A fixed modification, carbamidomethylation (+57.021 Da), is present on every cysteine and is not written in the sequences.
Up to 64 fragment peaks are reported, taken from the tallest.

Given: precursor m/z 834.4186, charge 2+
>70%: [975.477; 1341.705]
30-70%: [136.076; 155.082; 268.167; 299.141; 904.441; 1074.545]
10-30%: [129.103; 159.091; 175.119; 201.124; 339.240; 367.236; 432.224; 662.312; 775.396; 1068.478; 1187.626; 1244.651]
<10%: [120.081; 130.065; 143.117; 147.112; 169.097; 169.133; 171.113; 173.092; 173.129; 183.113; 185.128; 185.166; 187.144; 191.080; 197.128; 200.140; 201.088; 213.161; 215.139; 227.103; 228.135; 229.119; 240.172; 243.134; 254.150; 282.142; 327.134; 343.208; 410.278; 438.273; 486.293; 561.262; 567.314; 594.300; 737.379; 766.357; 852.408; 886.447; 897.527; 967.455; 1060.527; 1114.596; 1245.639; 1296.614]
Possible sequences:
#1 YYPGLVAELTEAGER | 99%
PTMs: none
Molecular formula: C75H114N18O25
Monoisotopic mass: 1666.8203 Da
Precursor error: +1.4 ppm
Explained intensity: 74%
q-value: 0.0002
Protein: Hydrogen cyanide synthase subunit HcnC (hcnC1, A0ABY3YVF1)
Protein positions: 67-81
Peak identities:
  975.477 y9
  1341.705 y13
  136.076 immonium Y
  268.167 int(PGL)
  1074.545 y10
  904.441 y8
  155.082 int(PG)
  299.141 a2
  662.312 y6
  775.396 y7
  175.119 y1
  1244.651 y12
  367.236 int(PGLV)
  432.224 y4
  1187.626 y11
  201.088 int(AE)
  185.166 int(LV-CO)
  213.161 int(LV)
  567.314 int(PGLVAE)
  171.113 int(GL)
  438.273 int(PGLVA)
  327.134 b2
  197.128 int(LT-H2O)
  215.139 int(LT)
  173.092 int(AE-CO)
  243.134 int(EL)
  143.117 int(GL-CO)
  561.262 y5
  187.144 int(LT-CO)

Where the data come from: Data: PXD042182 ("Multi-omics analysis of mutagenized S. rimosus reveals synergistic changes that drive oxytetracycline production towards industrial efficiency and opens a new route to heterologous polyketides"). Species of origin: Streptomyces rimosus subsp. rimosus. The sample: material: cells. enzyme=trypsin. Acquisition instrument: Q Exactive HF. The peak lists were processed by MaxQuant, which moves fragments of known charge to their 1+ m/z.